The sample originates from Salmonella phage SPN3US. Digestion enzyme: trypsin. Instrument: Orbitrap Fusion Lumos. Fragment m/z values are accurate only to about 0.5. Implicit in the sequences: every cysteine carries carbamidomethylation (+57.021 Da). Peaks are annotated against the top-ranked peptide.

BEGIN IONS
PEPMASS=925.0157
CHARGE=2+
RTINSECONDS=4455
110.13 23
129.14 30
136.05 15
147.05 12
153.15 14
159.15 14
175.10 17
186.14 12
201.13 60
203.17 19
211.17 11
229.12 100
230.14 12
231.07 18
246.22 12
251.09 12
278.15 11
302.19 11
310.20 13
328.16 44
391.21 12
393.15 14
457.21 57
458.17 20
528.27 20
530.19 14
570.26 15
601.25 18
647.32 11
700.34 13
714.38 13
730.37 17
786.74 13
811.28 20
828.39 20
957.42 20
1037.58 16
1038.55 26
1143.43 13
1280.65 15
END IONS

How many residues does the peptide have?
16 amino acid residues.

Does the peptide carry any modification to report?
No.

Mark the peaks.
110.13 imm. H, 129.14 y1-H2O, 147.05 y1, 159.15 imm. W, 201.13 a2, 211.17 b2-H2O, 229.12 b2, 278.15 y2, 310.20 b3-H2O, 328.16 b3, 391.21 y3, 457.21 b4, 458.17 b4 isotope, 528.27 y4, 570.26 b5, 714.38 y5, 811.28 y14++, 1037.58 y8

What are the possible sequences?
PMVEIGGKPILWHIMK
Confidence in the match: near certain
Next best: n/a

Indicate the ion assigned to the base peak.
The ion b2 accounts for m/z 229.12: the first 2 residues (PM), charge 1+.